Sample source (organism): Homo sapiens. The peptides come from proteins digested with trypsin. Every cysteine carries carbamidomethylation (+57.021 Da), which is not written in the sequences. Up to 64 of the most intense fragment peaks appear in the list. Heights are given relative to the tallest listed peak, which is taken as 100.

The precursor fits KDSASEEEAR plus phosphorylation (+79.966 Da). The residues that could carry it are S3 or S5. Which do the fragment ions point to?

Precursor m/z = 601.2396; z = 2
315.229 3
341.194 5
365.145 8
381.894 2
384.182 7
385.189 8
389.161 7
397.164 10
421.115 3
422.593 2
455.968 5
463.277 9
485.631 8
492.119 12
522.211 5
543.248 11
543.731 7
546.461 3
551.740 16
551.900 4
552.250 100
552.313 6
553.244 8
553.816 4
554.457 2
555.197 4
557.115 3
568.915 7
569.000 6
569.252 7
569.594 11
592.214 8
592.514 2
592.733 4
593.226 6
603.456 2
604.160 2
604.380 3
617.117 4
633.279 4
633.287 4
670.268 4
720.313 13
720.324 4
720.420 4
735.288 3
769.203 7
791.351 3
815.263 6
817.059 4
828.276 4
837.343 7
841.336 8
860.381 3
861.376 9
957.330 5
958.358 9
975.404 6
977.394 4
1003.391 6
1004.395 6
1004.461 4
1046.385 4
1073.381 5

What is seen for y6+ at 720.313 and y7+ at 791.351 fits S3 and does not fit S5. KDS[Phospho]ASEEEAR, modified at S3.

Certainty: 0.98
What each peak is:
  384.182 b4-H3PO4+
  552.250 p-H3PO4++
  592.733 p-NH3++
  633.287 y5+
  720.313 y6+
  791.351 y7+
  860.381 y8-H3PO4+
  958.358 y8+
  975.404 y9-H3PO4+
  1073.381 y9+